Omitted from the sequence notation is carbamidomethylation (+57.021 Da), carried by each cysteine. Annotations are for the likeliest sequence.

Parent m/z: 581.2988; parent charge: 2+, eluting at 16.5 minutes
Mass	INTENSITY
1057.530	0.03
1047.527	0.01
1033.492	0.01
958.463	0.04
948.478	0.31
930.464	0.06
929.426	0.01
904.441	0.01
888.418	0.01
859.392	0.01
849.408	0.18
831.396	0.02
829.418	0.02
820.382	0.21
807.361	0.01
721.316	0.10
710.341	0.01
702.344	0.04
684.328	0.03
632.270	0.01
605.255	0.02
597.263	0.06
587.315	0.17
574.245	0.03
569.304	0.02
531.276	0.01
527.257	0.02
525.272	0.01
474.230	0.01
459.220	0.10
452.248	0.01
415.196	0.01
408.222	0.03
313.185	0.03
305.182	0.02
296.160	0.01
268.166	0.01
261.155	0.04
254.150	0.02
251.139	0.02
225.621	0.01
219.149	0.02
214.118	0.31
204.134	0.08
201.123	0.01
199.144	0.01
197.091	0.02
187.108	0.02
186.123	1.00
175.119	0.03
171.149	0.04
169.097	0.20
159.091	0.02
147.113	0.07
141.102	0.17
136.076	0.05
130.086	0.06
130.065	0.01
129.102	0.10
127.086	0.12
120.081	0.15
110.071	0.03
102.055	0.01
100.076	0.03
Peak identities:
- 120.081: imm. F
- 129.102: y1-H2O
- 130.086: y1-NH3
- 147.113: y1
- 171.149: internal VV-CO
- 186.123: a2
- 187.108: y2-NH3
- 197.091: b2-NH3
- 199.144: internal VV
- 204.134: y2
- 214.118: b2
- 296.160: b3-NH3
- 305.182: y3
- 313.185: b3
- 452.248: y4
- 597.263: b5
- 684.328: y6-H2O
- 702.344: y6
- 710.341: b6
- 831.396: y7-H2O
- 849.408: y7
- 930.464: y8-H2O
- 948.478: y8
- 958.463: b8
Ranked matches:
- NVVFDIFTGK with a sodium ion in place of a proton (+21.982 Da); the site is not settled, 90%

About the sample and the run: Proteins were subjected to digestion with trypsin. MS instrument: Q Exactive.